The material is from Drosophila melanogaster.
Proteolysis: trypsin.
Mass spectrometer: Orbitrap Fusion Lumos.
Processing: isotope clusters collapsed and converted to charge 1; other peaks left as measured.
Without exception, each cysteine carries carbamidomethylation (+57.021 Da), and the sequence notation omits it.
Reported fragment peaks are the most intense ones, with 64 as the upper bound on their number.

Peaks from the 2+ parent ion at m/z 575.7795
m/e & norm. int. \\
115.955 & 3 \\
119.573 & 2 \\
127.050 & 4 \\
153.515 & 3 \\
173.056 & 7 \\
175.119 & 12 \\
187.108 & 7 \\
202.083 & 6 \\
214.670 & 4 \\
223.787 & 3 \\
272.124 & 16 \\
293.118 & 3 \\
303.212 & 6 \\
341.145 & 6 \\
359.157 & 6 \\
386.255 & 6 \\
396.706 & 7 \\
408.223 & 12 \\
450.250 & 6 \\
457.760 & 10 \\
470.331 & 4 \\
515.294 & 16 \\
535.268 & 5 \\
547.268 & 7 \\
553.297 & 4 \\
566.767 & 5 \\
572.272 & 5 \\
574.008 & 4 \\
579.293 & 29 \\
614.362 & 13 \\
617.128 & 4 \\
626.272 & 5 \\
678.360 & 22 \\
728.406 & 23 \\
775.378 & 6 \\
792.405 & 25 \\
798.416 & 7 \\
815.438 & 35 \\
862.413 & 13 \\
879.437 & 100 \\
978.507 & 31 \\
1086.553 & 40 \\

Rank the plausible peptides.
GDVSNVEM[Oxidation]KR [firm]

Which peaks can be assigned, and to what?
y_1 175.119 | y_2 303.212 | y_3 450.250 | y_4 579.293 | y_5 678.360 | y_6 792.405 | y_6++ 396.706 | y_7 879.437 | y_8 978.507 | y_9++ 547.268 | b_2 173.056 | b_3 272.124 | b_4 359.157 | b_6 572.272 | y_4-CH4SO 515.294 | y_5-CH4SO 614.362 | y_6-CH4SO 728.406 | y_6-NH3 775.378 | y_7-CH4SO 815.438 | y_7-NH3 862.413 | b_4-H2O 341.145 | int VS 187.108 | int SN 202.083